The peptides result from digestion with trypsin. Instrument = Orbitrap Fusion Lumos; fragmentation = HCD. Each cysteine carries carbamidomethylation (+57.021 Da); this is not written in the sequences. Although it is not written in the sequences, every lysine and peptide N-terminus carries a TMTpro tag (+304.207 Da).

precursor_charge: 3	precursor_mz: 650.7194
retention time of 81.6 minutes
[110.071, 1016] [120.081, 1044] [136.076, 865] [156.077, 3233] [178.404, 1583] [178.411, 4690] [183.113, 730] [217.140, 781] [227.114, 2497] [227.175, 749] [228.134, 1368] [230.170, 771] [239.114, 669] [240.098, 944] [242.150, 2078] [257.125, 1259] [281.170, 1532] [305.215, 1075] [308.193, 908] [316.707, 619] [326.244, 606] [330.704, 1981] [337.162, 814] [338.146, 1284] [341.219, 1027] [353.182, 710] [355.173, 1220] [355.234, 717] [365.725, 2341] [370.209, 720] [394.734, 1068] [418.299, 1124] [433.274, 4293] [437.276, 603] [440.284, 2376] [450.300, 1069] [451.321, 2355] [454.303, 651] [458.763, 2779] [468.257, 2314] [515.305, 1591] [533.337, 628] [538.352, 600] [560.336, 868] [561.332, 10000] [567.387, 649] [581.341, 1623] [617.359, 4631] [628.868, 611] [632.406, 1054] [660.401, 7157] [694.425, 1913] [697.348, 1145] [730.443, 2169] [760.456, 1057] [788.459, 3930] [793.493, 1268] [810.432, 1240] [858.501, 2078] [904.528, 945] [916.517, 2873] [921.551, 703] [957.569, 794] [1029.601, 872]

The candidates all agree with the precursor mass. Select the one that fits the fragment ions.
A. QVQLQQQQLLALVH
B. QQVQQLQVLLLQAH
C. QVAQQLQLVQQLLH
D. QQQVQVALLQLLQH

Option B.

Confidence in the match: 99%
Peak assignments: 156.077 y1 +H; 227.114 y2 +A; 355.173 y3 +Q; 468.257 y4 +L; 581.341 y5 +L; 694.425 y6 +L; 793.493 y7 +V; 921.551 y8 +Q; 433.274 b1 +Q; 561.332 b2 +Q; 660.401 b3 +V; 788.459 b4 +Q; 916.517 b5 +Q; 1029.601 b6 +L; 337.162 y3-H2O; 338.146 y3-NH3; 904.528 y8-NH3; 533.337 a2; 632.406 a3; 227.175 LL internal; 228.134 QV internal; 242.150 QL internal; 257.125 QQ internal; 326.244 VLL internal; 341.219 LQV internal; 355.234 LLQ internal; 370.209 QQL internal; 454.303 LQVL internal; 110.071 imm. H; 305.215 intact tag